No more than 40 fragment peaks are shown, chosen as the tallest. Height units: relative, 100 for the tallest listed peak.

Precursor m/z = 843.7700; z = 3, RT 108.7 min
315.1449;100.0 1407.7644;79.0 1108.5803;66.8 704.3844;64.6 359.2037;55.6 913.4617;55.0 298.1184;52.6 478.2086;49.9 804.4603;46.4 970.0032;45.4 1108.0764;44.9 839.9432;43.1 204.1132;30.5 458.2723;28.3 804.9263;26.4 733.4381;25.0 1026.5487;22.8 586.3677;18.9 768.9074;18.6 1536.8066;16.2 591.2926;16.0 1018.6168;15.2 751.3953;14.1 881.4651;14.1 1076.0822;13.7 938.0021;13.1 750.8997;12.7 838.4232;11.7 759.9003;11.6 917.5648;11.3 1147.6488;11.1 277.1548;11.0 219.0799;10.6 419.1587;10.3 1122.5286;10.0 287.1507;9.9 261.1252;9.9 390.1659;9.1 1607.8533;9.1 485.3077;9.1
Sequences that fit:
1) WQYLLM[Oxidation]AAEPYETIAFKVPSR	99%
Molecular formula: C119H177N27O32S | Cleavages seen: 14 of 20 | Protein: Splicing factor 3A subunit 2 (SF3A2, Q15428) | Position in protein: 166-186 | Taxon: Homo sapiens
Fragment assignments:
359.2037	y3
458.2723	y4
586.3677	y5
733.4381	y6
917.5648	y8
1147.6488	y10
1407.7644	y12
1536.8066	y13
768.9074	y13++
1607.8533	y14
839.9432	y15++
913.4617	y16++
970.0032	y17++
1026.5487	y18++
1108.0764	y19++
315.1449	b2
478.2086	b3
591.2926	b4
1122.5286	b9
759.9003	y13-H2O++
881.4651	y16-CH4SO++
938.0021	y17-CH4SO++
1076.0822	y19-CH4SO++
298.1184	b2-NH3
287.1507	a2
219.0799	internal-M[Oxidation]A
261.1252	internal-LM[Oxidation]
277.1548	internal-YL
390.1659	internal-EPY
419.1587	internal-M[Oxidation]AAE
1108.5803	y19++ iso1

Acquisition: Organism(s): Homo sapiens. Conditions of this sample: strain: U2OS; treatment: hydroxyurea; time: 24 h; extract: His10-SUMO-2 conjugate purification (denaturing). Protease used: trypsin. The experiment used HCD for fragmentation.